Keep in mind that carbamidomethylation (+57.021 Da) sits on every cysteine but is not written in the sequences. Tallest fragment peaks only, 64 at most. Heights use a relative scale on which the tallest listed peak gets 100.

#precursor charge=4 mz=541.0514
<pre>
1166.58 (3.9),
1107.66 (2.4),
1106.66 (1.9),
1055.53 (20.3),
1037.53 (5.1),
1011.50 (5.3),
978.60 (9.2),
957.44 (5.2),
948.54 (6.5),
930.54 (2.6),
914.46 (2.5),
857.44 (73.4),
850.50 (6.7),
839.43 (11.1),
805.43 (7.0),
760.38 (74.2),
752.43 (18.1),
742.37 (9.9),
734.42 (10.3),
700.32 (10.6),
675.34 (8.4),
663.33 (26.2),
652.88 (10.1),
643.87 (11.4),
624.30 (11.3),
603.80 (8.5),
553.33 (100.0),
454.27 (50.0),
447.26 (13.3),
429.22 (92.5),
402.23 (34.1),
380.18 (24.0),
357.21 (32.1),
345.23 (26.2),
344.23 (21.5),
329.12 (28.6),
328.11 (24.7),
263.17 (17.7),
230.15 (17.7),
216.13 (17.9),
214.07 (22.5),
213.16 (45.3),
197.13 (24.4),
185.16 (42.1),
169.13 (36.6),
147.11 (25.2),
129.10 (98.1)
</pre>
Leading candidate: KVEPVPVTKQPTPPSEAAASK, probability 99%
Modified residues: none
Chemical formula: C96H161N25O31
Explained intensity: 67%
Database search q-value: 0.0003
From protein: Kinectin (KTN1, Q86UP2)
Location: 142-162
Protein's organism: Homo sapiens
Precursor neutral mass: 2160.176 Da
Peak labels:
y1-H2O: 129.10
y1: 147.11
int. PV-CO: 169.13
int. PV: 197.13
y2-H2O: 216.13
int. TK: 230.15
b3: 357.21
y9++: 429.22
y5: 447.26
b4: 454.27
b5: 553.33
b12-H2O++: 643.87
b12++: 652.88
y7: 663.33
y8-H2O: 742.37
y8: 760.38
y9-H2O: 839.43
b8: 850.50
y9: 857.44
b9: 978.60
y11-H2O: 1037.53
y11: 1055.53
b10: 1106.66
b10 isotope: 1107.66

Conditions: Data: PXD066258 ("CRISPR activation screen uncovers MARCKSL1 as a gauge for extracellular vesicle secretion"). In terms of species, the sample is from Homo sapiens. Proteolysis was carried out with trypsin. Acquired with HCD fragmentation.